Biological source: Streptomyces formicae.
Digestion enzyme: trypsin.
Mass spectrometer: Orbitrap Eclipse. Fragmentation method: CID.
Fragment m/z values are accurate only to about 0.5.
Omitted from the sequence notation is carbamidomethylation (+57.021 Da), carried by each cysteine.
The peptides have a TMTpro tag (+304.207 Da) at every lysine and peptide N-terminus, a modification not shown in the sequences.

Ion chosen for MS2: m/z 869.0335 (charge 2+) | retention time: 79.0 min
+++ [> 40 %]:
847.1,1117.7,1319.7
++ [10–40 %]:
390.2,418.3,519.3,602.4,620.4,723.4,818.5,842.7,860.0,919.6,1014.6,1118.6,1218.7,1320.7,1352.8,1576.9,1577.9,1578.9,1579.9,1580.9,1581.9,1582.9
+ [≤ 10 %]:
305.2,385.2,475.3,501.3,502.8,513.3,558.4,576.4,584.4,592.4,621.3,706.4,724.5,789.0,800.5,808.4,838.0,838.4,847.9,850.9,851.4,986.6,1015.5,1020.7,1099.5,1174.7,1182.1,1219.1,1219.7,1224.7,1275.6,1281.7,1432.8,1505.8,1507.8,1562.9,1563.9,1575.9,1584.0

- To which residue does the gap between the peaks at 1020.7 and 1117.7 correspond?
  Taking the difference yields 97.0, in agreement with proline (P), residue mass 97.1.

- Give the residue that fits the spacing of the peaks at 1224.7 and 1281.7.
  Observed 57.0, residue mass 57.0, matched to glycine (G).

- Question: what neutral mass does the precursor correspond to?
  First m/z − 1.00728, then × 2: 1736.052 Da.

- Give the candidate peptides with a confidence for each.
  LTTPTPVPLGAPIR
Confidence in the match: confident, 99%
Lower-ranked matches: none in contention

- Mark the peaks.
  385.2: y3+
390.2: a1+
418.3: b1+
501.3: b2-H2O+
513.3: y5+
519.3: b2+
592.4: a3+
602.4: b3-H2O+
620.4: b3+
621.3: b3+ M+1
706.4: y7-NH3+
723.4: y7+
724.5: y7+ M+1
800.5: b5-H2O+
818.5: b5+
860.0: parent-H2O++
919.6: y9+
986.6: a7+
1014.6: b7+
1015.5: b7+ M+1
1020.7: y10+
1117.7: y11+
1118.6: y11+ M+1
1218.7: y12+
1224.7: b9+
1281.7: b10+
1319.7: y13+
1320.7: y13+ M+1
1352.8: b11+
1562.9: b13+
1563.9: b13+ M+1

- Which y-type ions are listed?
  y3, y5, y7, y9, y10, y11, y12 and y13.

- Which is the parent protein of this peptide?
  FHA domain-containing protein (KY5_4102c, A0A291QBE0), residues 148 to 161.